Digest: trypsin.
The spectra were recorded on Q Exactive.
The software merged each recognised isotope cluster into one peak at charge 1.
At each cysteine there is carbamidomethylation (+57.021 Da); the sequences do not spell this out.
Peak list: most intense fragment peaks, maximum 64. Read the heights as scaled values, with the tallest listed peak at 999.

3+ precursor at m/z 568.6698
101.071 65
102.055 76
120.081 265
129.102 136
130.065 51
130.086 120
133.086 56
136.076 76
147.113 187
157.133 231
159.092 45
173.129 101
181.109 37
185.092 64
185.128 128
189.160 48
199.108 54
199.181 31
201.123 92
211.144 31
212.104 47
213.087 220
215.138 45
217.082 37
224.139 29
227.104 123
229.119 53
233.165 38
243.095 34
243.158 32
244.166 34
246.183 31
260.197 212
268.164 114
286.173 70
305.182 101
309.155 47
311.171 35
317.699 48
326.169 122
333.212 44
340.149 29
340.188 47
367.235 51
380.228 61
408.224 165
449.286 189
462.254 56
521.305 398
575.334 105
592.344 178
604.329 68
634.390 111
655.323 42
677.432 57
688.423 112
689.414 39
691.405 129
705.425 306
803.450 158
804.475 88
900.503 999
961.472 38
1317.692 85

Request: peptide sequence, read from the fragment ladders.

Precursor m/z 568.6698, charge 3+, neutral mass 1702.988 Da.

From a start of water plus a proton (19.018), the y ions read from the C-terminal end:
y1 147.113: +128.095 = K
y2 246.183: +99.070 = V
y3 333.212: +87.029 = S
y4 462.254: +129.042 = E
y5 575.334: +113.080 = L/I
y6 688.423: +113.089 = L/I
y7 803.450: +115.027 = D
y8 900.503: +97.053 = P
Last y -> MH+ (whole peptide): 803.49 = residues left unassigned

In the b series, reading runs from the N-terminus and begins at a proton (1.007):
b2 211.144: +210.137 = a gap that could be L/I + P
b? 521.305: +310.161 = residues left unassigned
b? 634.390: +113.085 = L/I
b? 705.425: +71.035 = A

b 705.425 plus y 900.503 differs from the neutral mass plus two protons by 99.07 = V

What the steps support is [210.137][310.161]LAVPDLLESVK; they leave the rest open. Any L could be I.

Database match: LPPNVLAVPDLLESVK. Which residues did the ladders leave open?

The gap of 210.137 is LP, calculated 210.137.
The gap of 310.161 is PNV, calculated 310.164.
Calculated mass 1702.987 Da; observed 1702.988 Da.

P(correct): 99%
Fragment ions: y8 at 900.503; b5 at 521.305; b7 at 705.425; int. LA-28 at 157.133; int. PD at 213.087; y1 at 147.113; y11^2 at 592.344; int. PPNV at 408.224; y7 at 803.450; y1-18 at 129.102; int. LA at 185.128; int. PDL at 326.169; y1-17 at 130.086; int. AVP at 268.164; y6 at 688.423; b6 at 634.390; y5 at 575.334; int. DL-28 at 201.123; imm E at 102.055; int. PD-28 at 185.092; a7 at 677.432; y4 at 462.254; int. DL at 229.119; int. PPN at 309.155; int. PN at 212.104; y3 at 333.212; int. PDLLES at 655.323; int. ES at 217.082; int. PNV at 311.171; y2 at 246.183; b2 at 211.144